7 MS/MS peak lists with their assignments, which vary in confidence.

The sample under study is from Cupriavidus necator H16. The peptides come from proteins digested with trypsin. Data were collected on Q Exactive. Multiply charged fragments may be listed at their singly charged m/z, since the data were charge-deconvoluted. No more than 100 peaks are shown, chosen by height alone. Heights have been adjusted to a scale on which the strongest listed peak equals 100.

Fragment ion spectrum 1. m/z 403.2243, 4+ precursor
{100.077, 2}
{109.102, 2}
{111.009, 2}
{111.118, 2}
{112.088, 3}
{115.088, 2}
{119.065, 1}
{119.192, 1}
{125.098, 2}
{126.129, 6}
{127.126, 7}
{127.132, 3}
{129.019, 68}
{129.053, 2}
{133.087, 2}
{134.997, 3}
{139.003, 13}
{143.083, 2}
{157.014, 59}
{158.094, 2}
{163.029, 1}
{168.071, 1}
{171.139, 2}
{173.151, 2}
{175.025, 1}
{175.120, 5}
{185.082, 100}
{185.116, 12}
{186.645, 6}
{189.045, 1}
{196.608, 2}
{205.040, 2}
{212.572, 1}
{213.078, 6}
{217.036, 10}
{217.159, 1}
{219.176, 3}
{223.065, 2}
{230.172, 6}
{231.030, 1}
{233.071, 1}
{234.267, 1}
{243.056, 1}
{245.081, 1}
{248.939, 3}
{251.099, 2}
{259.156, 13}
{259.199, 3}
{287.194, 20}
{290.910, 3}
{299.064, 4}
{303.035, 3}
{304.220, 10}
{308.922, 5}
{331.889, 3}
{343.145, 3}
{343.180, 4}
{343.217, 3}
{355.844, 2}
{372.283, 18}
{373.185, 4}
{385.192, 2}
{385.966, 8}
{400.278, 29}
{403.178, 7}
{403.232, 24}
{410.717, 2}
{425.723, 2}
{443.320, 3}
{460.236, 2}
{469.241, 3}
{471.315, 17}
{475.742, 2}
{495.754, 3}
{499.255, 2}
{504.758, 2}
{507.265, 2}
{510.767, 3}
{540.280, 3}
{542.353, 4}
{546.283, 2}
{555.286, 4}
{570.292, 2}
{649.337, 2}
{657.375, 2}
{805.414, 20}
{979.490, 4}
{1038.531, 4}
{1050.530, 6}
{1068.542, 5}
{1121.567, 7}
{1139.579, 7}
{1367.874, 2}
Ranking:
  (tmt)-GIAAASLAAILESR, carrying a calcium ion in place of two protons (+37.947 Da) at an undetermined site	40%
  something else	60%
Marked peaks:
* 112.088 = immonium R-NH3
* 126.129 = reporter ion
* 127.126 = reporter ion
* 127.132 = reporter ion
* 158.094 = y1-NH3
* 175.120 = y1
* 230.172 = tag ion
* 259.199 = a1
* 287.194 = b1
* 372.283 = a2
* 400.278 = b2
* 443.320 = a3
* 471.315 = b3
* 499.255 = y9++
* 542.353 = b4
* 570.292 = y11++
* 979.490 = y9-H2O
* 1050.530 = y10-H2O
* 1068.542 = y10
* 1121.567 = y11-H2O
* 1139.579 = y11

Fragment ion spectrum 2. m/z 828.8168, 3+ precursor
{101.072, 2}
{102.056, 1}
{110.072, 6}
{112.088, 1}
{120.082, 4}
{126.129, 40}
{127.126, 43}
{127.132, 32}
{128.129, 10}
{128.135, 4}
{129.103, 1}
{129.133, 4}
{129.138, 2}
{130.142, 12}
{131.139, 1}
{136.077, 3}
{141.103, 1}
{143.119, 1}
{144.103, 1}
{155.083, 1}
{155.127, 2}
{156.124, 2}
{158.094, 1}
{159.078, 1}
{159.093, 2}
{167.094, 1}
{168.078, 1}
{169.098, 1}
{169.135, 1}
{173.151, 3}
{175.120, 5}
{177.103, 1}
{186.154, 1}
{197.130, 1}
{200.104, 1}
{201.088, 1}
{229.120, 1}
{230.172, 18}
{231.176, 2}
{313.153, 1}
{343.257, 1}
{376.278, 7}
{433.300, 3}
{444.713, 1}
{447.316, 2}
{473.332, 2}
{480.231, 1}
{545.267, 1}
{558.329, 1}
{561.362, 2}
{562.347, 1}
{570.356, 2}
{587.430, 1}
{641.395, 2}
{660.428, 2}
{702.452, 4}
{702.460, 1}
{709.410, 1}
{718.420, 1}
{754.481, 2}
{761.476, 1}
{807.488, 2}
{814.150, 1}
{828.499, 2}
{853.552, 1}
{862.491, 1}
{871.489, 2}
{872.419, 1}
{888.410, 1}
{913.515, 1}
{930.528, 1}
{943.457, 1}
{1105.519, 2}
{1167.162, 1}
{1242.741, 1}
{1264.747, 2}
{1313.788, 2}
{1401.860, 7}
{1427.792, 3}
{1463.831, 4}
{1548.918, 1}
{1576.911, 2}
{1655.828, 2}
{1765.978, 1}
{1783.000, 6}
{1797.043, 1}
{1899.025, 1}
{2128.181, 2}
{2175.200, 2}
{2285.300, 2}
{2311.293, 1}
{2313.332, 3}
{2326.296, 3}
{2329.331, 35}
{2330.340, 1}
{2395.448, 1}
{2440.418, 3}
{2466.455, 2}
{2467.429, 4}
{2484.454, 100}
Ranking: no peptide assigned

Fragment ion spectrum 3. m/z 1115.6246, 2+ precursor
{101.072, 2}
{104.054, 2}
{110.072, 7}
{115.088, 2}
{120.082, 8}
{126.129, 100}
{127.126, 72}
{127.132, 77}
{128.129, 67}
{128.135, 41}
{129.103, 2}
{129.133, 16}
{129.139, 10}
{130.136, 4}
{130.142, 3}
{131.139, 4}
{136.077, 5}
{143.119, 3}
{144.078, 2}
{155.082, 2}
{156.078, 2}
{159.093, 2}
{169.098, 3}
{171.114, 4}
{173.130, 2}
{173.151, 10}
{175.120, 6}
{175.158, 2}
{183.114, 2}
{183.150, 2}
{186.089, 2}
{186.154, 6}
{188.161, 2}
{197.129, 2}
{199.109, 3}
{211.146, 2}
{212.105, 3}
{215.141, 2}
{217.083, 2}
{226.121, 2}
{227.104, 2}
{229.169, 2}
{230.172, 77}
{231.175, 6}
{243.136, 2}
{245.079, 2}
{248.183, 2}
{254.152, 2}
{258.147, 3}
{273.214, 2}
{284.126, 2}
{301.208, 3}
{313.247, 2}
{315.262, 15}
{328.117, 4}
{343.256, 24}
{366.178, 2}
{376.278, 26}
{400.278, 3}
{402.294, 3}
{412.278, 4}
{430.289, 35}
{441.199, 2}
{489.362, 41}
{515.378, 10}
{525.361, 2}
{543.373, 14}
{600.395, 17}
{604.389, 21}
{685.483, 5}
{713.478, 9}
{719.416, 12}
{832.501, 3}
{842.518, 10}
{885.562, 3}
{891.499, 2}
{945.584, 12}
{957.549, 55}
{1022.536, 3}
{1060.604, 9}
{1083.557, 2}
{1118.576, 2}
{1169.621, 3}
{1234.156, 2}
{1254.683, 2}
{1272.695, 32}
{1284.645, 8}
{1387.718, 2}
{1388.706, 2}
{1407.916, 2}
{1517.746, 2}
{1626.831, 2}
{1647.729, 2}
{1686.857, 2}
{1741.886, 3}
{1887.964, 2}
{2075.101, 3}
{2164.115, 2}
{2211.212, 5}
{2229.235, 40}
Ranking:
  (tmt)-LSIGLEDPDDLIDDLK(tmt) with an M+1 precursor	90%
Calculated mass: 2228.2193 Da
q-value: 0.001
Marked peaks:
* 126.129 = reporter ion
* 127.126 = reporter ion
* 127.132 = reporter ion
* 128.129 = reporter ion
* 128.135 = reporter ion
* 129.133 = reporter ion
* 129.139 = reporter ion
* 130.136 = reporter ion
* 130.142 = reporter ion
* 131.139 = reporter ion
* 143.119 = IG-CO internal
* 171.114 = IG internal
* 215.141 = LE-CO internal
* 217.083 = ED-CO internal
* 230.172 = tag ion
* 231.175 = tag ion iso1
* 243.136 = LE internal
* 245.079 = ED internal
* 258.147 = SIG internal
* 315.262 = a1
* 328.117 = DPD internal
* 343.256 = b1
* 376.278 = y1
* 402.294 = a2
* 412.278 = b2-H2O
* 430.289 = b2
* 441.199 = PDDL internal
* 489.362 = y2
* 515.378 = a3
* 525.361 = b3-H2O
* 543.373 = b3
* 600.395 = b4
* 604.389 = y3
* 685.483 = a5
* 713.478 = b5
* 719.416 = y4
* 832.501 = y5
* 842.518 = b6
* 945.584 = y6
* 957.549 = b7
* 1060.604 = y7
* 1169.621 = b9
* 1254.683 = y9-H2O
* 1272.695 = y9
* 1284.645 = b10
* 1387.718 = y10
* 1686.857 = y13
* 2229.235 = precursor

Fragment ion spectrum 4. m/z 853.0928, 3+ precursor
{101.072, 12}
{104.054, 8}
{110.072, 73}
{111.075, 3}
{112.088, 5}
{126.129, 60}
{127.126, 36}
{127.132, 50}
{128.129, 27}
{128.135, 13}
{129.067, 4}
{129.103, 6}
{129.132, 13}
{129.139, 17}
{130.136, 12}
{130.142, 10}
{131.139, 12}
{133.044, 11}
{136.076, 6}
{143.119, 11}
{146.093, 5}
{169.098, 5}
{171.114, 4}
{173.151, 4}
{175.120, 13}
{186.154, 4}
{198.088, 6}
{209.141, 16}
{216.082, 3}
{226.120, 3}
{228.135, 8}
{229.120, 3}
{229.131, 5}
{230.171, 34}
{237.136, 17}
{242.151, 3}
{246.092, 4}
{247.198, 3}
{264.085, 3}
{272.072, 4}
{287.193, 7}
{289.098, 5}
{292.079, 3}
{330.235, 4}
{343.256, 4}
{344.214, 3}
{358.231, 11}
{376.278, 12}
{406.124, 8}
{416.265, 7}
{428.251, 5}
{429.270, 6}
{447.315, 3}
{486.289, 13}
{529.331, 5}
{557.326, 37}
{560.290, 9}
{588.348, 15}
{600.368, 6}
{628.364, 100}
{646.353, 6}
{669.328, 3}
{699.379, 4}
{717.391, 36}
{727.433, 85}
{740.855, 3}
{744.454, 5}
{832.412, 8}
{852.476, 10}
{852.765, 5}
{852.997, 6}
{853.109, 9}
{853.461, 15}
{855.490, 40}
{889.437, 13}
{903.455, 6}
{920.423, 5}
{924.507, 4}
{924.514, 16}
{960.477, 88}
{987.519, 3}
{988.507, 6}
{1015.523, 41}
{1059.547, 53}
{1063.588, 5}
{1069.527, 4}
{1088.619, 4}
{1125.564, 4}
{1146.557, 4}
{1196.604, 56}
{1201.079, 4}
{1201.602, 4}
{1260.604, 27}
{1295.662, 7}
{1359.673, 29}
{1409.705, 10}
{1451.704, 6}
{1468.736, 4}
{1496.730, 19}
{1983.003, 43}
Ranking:
  (tmt)-GAAGAAVQC(cam)MNVHVGADEATGLRA with an M+2 precursor	99%
Calculated mass: 2554.2583 Da
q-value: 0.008
Marked peaks:
* 101.072 = immonium Q
* 104.054 = immonium M
* 110.072 = immonium H
* 111.075 = immonium H iso1
* 112.088 = immonium R-NH3
* 126.129 = reporter ion
* 127.126 = reporter ion
* 127.132 = reporter ion
* 128.129 = reporter ion
* 128.135 = reporter ion
* 129.067 = AG internal
* 129.132 = reporter ion
* 129.139 = reporter ion
* 130.136 = reporter ion
* 130.142 = reporter ion
* 131.139 = reporter ion
* 133.044 = immonium C(cam)
* 143.119 = AV-CO internal
* 171.114 = AV internal
* 209.141 = VH-CO internal
* 228.135 = VQ internal
* 229.131 = y2-NH3
* 230.171 = tag ion
* 237.136 = VH internal
* 242.151 = AAV internal
* 246.092 = MN internal
* 264.085 = C(cam)M-CO internal
* 287.193 = b1
* 289.098 = QC(cam) internal
* 292.079 = C(cam)M internal
* 330.235 = a2
* 358.231 = b2
* 406.124 = C(cam)MN internal
* 416.265 = y4
* 429.270 = b3
* 486.289 = b4
* 529.331 = a5
* 557.326 = b5
* 588.348 = y6
* 600.368 = a6
* 628.364 = b6
* 699.379 = y7-H2O
* 717.391 = y7
* 727.433 = b7
* 832.412 = y8
* 855.490 = b8
* 903.455 = y9
* 960.477 = y10
* 1015.523 = b9
* 1059.547 = y11
* 1146.557 = b10
* 1196.604 = y12
* 1260.604 = b11
* 1295.662 = y13
* 1359.673 = b12
* 1409.705 = y14
* 1468.736 = a13
* 1496.730 = b13

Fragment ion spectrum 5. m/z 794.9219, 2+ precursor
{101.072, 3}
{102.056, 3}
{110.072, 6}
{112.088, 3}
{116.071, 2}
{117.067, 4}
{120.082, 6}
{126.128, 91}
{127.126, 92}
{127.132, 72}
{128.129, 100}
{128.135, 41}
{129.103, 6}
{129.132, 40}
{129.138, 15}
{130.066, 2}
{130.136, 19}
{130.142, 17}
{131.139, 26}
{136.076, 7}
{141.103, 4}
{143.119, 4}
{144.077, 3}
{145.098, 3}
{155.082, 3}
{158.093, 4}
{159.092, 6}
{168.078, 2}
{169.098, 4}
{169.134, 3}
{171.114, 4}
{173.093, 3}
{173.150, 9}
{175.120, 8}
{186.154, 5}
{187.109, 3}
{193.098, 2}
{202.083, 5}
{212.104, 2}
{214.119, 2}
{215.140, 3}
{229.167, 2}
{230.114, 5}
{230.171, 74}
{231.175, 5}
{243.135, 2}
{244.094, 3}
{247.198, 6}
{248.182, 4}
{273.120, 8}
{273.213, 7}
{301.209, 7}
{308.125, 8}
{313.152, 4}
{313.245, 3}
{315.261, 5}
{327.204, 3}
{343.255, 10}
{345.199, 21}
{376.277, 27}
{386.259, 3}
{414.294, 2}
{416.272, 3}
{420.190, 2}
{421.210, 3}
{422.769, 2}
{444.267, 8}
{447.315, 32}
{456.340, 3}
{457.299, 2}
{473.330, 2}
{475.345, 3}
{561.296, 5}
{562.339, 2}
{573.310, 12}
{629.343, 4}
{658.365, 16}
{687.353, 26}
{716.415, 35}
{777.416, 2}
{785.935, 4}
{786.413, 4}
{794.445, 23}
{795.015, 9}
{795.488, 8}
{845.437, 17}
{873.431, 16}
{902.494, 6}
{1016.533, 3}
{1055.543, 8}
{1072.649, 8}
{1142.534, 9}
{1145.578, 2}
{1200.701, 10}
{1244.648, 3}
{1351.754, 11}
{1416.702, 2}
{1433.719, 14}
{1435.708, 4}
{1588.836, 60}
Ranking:
  (tmt)-DVENWPGDAK(tmt)	99%
Calculated mass: 1587.8299 Da
Precursor mass error: -0.4 ppm
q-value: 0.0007
Marked peaks:
* 102.056 = immonium E
* 126.128 = reporter ion
* 127.126 = reporter ion
* 127.132 = reporter ion
* 128.129 = reporter ion
* 128.135 = reporter ion
* 129.132 = reporter ion
* 129.138 = reporter ion
* 130.136 = reporter ion
* 130.142 = reporter ion
* 131.139 = reporter ion
* 159.092 = immonium W
* 230.171 = tag ion
* 231.175 = tag ion iso1
* 244.094 = GDA internal
* 345.199 = b1
* 376.277 = y1
* 416.272 = a2
* 444.267 = b2
* 447.315 = y2
* 562.339 = y3
* 573.310 = b3
* 687.353 = b4
* 716.415 = y5
* 786.413 = precursor-NH3++
* 845.437 = a5
* 873.431 = b5
* 902.494 = y6
* 1016.533 = y7
* 1142.534 = b8
* 1145.578 = y8
* 1244.648 = y9
* 1588.836 = precursor

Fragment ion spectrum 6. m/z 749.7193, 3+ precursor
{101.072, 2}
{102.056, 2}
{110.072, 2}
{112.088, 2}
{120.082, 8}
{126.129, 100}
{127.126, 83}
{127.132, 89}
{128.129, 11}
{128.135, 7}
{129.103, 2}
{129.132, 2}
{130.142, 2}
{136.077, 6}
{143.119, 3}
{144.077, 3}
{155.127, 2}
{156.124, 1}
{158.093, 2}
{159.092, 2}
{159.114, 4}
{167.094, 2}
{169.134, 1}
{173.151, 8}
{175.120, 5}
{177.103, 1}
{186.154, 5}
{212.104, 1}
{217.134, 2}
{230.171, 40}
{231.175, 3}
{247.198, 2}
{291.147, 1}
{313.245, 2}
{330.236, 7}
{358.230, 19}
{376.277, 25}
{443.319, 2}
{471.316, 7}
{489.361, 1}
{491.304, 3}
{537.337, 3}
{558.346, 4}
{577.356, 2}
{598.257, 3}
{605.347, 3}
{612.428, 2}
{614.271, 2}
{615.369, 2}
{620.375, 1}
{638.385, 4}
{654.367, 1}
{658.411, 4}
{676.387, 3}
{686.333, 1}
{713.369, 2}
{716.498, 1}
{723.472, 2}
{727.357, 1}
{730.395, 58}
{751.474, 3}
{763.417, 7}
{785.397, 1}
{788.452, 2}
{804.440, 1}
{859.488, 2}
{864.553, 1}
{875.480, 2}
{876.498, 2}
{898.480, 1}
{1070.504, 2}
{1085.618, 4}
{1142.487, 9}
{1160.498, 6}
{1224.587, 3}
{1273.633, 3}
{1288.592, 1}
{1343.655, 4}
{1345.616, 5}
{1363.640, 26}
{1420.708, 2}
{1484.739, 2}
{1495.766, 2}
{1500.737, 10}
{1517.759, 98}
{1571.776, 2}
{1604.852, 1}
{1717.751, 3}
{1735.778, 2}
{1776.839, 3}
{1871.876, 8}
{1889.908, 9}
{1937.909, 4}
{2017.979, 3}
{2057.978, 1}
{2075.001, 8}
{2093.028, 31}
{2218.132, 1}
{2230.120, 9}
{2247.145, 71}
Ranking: unidentified

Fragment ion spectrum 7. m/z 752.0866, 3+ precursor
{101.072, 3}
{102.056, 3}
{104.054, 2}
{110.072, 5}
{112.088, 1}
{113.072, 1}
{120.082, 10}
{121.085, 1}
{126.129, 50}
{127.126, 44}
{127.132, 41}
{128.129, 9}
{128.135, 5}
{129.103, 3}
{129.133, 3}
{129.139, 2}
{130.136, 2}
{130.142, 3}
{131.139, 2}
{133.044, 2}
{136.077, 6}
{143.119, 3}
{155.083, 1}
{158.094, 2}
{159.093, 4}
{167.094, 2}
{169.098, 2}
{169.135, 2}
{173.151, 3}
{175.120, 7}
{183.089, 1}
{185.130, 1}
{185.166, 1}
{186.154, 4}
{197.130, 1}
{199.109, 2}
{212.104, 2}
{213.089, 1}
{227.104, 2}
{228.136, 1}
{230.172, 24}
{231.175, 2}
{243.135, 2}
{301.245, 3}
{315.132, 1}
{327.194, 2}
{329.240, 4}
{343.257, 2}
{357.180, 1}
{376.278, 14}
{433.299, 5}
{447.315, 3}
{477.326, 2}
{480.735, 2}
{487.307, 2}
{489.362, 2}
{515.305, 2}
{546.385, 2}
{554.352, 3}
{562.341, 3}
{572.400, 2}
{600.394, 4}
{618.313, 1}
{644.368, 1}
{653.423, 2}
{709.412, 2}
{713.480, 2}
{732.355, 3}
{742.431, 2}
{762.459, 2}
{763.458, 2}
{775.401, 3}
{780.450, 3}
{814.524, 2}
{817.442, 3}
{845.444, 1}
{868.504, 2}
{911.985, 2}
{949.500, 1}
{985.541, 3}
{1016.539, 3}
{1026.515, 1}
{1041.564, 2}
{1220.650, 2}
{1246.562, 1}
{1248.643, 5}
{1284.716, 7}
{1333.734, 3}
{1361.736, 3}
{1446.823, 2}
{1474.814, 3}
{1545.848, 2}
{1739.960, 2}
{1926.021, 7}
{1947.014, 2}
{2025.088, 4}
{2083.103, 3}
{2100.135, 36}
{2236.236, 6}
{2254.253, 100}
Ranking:
  (tmt)-VGEQVVEGAQLLAFEGK(tmt) and a sodium ion in place of a proton (+21.982 Da), position not fixed by the fragments	90%
Marked peaks:
* 101.072 = immonium Q
* 102.056 = immonium E
* 120.082 = immonium F
* 121.085 = immonium F iso1
* 126.129 = reporter ion
* 127.126 = reporter ion
* 127.132 = reporter ion
* 128.129 = reporter ion
* 128.135 = reporter ion
* 129.133 = reporter ion
* 129.139 = reporter ion
* 130.136 = reporter ion
* 130.142 = reporter ion
* 131.139 = reporter ion
* 230.172 = tag ion
* 231.175 = tag ion iso1
* 301.245 = a1
* 329.240 = b1
* 376.278 = y1
* 433.299 = y2
* 487.307 = a3
* 515.305 = b3
* 562.341 = y3
* 709.412 = y4
* 742.431 = b5
* 780.450 = y5
* 1220.650 = a10
* 1248.643 = b10
* 1333.734 = a11
* 1361.736 = b11
* 1446.823 = a12
* 1474.814 = b12
* 1545.848 = b13
* 1739.960 = y14
* 1926.021 = y16
* 2254.253 = precursor